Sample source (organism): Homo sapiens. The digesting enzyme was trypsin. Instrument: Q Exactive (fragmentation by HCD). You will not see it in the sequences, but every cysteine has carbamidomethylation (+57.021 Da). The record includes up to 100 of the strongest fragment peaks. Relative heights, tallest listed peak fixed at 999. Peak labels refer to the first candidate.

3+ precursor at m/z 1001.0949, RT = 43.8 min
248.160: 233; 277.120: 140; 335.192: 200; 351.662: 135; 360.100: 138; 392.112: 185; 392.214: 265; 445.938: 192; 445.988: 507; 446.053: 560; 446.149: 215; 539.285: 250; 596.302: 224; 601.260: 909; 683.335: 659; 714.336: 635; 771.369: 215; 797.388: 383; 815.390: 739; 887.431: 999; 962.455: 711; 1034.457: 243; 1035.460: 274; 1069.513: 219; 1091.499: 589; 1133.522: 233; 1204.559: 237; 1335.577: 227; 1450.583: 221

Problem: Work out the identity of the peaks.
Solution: 248.160: y2, 277.120: FE internal, 335.192: y3, 360.100: EDD internal, 392.112: DEM(ox) internal, 392.214: y4, 539.285: y5, 596.302: y6, 601.260: b5, 683.335: y7, 714.336: b6, 797.388: b7-H2O, 815.390: b7, 887.431: y9, 962.455: b8, 1034.457: y10, 1035.460: y10 isotope, 1091.499: b9, 1133.522: y11, 1204.559: y12, 1335.577: b11, 1450.583: b12

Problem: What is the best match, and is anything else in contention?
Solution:
* RAEEDLTFEEDDEM(ox)AAVM(ox)GFSGFGSTK - 99%

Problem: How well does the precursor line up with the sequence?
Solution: The mass error is -0.4 ppm, as the calculated m/z is 1001.0953.

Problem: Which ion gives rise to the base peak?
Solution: m/z 887.431 is labelled y9, which refers to the last 9 residues (GFSGFGSTK), charge 1+.

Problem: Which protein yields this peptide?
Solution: Zinc finger matrin-type protein 2 (ZMAT2, Q96NC0), residues 170 to 196.